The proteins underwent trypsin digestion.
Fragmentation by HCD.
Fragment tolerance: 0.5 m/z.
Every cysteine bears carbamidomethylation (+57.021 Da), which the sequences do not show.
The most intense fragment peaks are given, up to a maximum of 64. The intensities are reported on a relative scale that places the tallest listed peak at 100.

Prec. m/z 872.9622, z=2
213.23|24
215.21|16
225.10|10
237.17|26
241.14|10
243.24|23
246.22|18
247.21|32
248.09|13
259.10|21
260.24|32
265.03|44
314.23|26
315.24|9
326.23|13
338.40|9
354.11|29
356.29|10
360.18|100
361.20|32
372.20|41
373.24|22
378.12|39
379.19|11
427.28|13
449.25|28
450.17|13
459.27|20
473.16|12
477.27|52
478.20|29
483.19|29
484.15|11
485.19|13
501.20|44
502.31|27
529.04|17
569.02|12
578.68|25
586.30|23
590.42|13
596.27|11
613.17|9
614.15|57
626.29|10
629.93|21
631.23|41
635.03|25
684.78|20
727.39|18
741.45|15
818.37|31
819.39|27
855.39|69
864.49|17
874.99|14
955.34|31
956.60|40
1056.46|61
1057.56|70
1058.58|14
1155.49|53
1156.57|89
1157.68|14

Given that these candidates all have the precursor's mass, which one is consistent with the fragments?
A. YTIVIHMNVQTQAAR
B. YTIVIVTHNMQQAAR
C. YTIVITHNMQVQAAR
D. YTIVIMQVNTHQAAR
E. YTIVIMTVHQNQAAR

Option B.

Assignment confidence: firm
Fragment annotation:
246.22 y(2)
818.37 y(7)
955.34 y(8)
1056.46 y(9)
1155.49 y(10)
635.03 y(11)^2+
265.03 b(2)
378.12 b(3)
477.27 b(4)
590.42 b(5)
360.18 b(3)-18
459.27 b(4)-18
237.17 a(2)
449.25 a(4)
361.20 b(3)-18 isotope
379.19 b(3) isotope